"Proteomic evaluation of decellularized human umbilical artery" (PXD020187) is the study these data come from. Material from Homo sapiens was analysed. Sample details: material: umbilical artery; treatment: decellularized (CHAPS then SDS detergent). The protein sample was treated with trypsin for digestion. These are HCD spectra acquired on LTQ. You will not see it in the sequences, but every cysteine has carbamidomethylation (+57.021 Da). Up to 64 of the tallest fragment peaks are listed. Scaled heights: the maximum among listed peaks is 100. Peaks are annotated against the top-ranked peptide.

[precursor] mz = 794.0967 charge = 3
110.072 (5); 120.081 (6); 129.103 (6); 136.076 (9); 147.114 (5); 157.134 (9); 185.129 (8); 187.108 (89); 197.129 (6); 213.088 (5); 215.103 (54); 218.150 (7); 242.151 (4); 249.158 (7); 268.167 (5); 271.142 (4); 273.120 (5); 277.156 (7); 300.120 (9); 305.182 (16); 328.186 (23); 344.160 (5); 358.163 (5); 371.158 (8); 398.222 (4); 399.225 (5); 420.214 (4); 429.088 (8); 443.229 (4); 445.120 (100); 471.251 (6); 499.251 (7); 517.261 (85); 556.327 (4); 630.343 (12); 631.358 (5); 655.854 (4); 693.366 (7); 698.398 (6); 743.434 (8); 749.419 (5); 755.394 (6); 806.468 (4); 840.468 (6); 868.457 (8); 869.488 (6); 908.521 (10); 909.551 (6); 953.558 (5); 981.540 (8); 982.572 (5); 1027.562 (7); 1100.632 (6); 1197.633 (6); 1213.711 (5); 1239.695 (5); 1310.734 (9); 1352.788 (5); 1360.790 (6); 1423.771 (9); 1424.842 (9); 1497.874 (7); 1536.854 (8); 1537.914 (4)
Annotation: no assignments
Potential peptides: no confident match
Observed mass: 2379.268 Da